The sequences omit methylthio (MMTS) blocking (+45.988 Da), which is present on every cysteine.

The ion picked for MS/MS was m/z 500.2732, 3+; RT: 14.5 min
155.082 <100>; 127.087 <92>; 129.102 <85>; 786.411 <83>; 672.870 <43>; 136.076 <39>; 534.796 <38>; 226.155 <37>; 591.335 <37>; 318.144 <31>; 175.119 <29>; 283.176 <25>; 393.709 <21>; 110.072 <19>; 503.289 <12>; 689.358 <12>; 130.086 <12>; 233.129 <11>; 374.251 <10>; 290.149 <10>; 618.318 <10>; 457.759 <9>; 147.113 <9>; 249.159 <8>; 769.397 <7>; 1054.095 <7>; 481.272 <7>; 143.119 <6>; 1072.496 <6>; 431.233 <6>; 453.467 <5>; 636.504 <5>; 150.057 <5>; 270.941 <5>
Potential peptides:
1. GPYLGPKPADEAKR	99%
Elemental formula: C67H107N19O20
Error: +2.5 ppm
Explained intensity: 77%
Bond coverage: 10 of 13
Protein: Transgelin (LOC103518515, A0A1S3DH29)
Protein positions: 130-143
Species: Diaphorina citri
Residues whose order the peaks leave open: G1-P2, G5-P6, A12-K13
Annotation:
y1	175.119
y3	374.251
y4	503.289
y5	618.318
y6	689.358
y7	786.411
y7++	393.709
y8++	457.759
y10++	534.796
y11++	591.335
y12++	672.870
b2	155.082
b3	318.144
b4	431.233
a2	127.087
a3	290.149
int PK	226.155
int GPK	283.176
immonium Y	136.076

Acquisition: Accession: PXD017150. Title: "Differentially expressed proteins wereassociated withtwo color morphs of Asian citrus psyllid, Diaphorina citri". Organism of origin: Diaphorina citri. Peptides were generated by digestion with trypsin. Tandem mass spectra were obtained on Q Exactive.